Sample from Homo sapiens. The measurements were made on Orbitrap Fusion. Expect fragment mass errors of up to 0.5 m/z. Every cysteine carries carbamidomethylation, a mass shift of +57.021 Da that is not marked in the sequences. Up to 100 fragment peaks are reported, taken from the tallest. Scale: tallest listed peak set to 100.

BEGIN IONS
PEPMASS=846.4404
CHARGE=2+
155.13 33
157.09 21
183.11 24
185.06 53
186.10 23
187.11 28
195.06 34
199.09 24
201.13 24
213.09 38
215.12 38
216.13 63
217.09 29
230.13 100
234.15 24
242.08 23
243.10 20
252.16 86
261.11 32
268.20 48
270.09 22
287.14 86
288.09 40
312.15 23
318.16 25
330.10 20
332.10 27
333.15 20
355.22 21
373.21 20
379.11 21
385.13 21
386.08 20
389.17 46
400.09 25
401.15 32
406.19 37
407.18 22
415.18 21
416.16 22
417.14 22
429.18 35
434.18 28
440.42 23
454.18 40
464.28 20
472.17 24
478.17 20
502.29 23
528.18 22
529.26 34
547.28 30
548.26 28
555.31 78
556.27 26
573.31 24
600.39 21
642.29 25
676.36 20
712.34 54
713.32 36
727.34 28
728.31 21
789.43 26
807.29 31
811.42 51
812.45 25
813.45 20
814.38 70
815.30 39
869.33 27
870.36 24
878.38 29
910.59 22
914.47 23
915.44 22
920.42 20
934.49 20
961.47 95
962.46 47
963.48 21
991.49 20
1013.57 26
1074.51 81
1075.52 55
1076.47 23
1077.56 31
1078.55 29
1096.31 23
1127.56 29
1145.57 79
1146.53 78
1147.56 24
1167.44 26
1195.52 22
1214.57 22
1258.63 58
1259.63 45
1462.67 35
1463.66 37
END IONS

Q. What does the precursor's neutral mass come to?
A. M = (m/z − 1.00728) × 2 = 1690.866 Da.

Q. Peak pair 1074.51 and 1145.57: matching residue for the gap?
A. The distance between the peaks is 71.06, which fits the residue mass of alanine (A), 71.04.

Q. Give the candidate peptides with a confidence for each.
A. TQGFLALFSGDTGEIK(+8)
Est. probability: 0.99

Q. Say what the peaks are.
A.
230.13 → b2
961.47 → y9
287.14 → b3
1074.51 → y10
1145.57 → y11
555.31 → y5
814.38 → y8
1258.63 → y12
1075.52 → y10 iso1
268.20 → y2
962.46 → y9 iso1
1259.63 → y12 iso1
454.18 → y4
815.30 → y8 iso1
213.09 → b2-17
1463.66 → y14 iso1
406.19 → a4
1462.67 → y14
529.26 → b5-18
155.13 → y1
547.28 → b5
878.38 → b8
1127.56 → y11-18
727.34 → y7
434.18 → b4
556.27 → y5 iso1
573.31 → y11^2
416.16 → b4-18
270.09 → b3-17
600.39 → b6-18

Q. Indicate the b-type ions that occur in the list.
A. b2, b3, b4, b5 and b8.